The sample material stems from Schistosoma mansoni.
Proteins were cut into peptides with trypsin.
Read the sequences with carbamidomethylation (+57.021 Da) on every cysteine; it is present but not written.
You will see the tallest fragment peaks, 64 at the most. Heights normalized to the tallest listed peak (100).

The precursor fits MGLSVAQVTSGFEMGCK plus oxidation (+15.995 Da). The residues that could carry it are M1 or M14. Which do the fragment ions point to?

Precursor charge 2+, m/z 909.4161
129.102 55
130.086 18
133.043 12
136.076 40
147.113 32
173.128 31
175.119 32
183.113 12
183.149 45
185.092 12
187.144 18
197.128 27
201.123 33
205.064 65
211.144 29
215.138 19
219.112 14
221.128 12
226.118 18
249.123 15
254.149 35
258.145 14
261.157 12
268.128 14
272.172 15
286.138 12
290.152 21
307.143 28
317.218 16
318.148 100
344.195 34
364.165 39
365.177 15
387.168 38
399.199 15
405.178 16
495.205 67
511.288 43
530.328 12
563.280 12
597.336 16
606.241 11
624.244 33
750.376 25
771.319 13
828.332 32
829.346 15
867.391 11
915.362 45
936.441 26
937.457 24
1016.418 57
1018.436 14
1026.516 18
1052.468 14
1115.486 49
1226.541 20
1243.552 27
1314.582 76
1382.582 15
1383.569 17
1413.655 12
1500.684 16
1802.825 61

The evidence from b3 at 318.148, y4 at 495.205 and y12 at 1314.582 fits M1 and not M14. The site turns out to be M1: M(+15.99)GLSVAQVTSGFEMGCK.

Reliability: 99%
Peak annotations: 147.113 y1, 307.143 y2, 364.165 y3, 495.205 y4, 624.244 y5, 771.319 y6, 828.332 y7, 915.362 y8, 1016.418 y9, 1115.486 y10, 1243.552 y11, 1314.582 y12, 1413.655 y13, 1500.684 y14, 205.064 b2, 318.148 b3, 405.178 b4, 129.102 y1-H2O, 130.086 y1-NH3, 606.241 y5-H2O, 254.149 b3-CH4SO, 387.168 b4-H2O, 511.288 b6-CH4SO, 290.152 a3, 173.128 LS-CO internal, 183.113 LS-H2O internal, 201.123 LS internal, 258.145 GLS internal, 133.043 Imm-C(cam)